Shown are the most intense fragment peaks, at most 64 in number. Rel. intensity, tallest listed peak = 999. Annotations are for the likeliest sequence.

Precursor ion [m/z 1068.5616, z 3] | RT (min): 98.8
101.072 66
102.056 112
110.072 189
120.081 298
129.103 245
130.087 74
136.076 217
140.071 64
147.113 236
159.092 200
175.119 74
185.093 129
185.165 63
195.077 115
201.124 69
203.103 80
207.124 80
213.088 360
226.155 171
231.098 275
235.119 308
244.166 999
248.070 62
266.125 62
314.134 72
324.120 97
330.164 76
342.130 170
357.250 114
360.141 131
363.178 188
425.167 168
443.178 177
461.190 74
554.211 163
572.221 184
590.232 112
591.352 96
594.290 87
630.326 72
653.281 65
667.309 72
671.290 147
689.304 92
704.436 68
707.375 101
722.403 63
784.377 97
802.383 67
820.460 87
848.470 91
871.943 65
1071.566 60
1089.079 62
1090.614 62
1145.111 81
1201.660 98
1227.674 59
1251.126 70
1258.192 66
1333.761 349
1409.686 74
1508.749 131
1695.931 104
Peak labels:
| m/z | ion |
|---|---|
| 101.072 | Q immonium |
| 102.056 | a1 |
| 110.072 | H immonium |
| 120.081 | F immonium |
| 129.103 | y1-H2O |
| 130.087 | y1-NH3 |
| 147.113 | y1 |
| 201.124 | internal-LS |
| 203.103 | a2 |
| 207.124 | internal-PH-CO |
| 213.088 | b2-H2O |
| 226.155 | y2-H2O |
| 231.098 | b2 |
| 235.119 | internal-PH |
| 244.166 | y2 |
| 266.125 | internal-HQ |
| 330.164 | internal-TEV |
| 342.130 | b3-H2O |
| 357.250 | y3 |
| 360.141 | b3 |
| 363.178 | internal-PHQ |
| 443.178 | b4-H2O |
| 461.190 | b4 |
| 572.221 | b5-H2O |
| 590.232 | b5 |
| 591.352 | y5 |
| 630.326 | internal-PFSQAV |
| 671.290 | b6-H2O |
| 689.304 | b6 |
| 704.436 | y6 |
| 722.403 | y13-H2O^2 |
| 784.377 | b7-H2O |
| 802.383 | b7 |
| 848.470 | y15^2 |
| 871.943 | b15^2 |
| 1145.111 | y20^2 |
| 1201.660 | y21^2 |
| 1258.192 | y22^2 |
| 1333.761 | y12 |
| 1409.686 | b12 |
| 1508.749 | b13 |
| 1695.931 | y15 |
Sequence: ETETEVLLLEHDVPHQPFSQAVLSFLPK
P(correct): 99%
PTMs: none
Calculated mass: 3202.6550 Da
Mass error: +2.5 ppm
Intensity explained: 75%
Cleavages seen: 16 of 27
From protein: Exosome complex exonuclease RRP44 (DIS3, Q9Y2L1)
Taxon: Homo sapiens
Residues whose order the peaks leave open: E1-T2, L9-D12, P14-H15, P17-V22, S24-F25

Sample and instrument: Taxonomy: Homo sapiens. Conditions of this sample: strain: U2OS; material: cells; treatment: MG132 (proteasome inhibitor); dose: 10 µM; time: 4 h; medium: DMEM with 10% fetal bovine serum; extract: diGly (K-ε-GG) antibody enrichment; fraction: pool P2. The protease used was trypsin. Acquired on Q Exactive with HCD.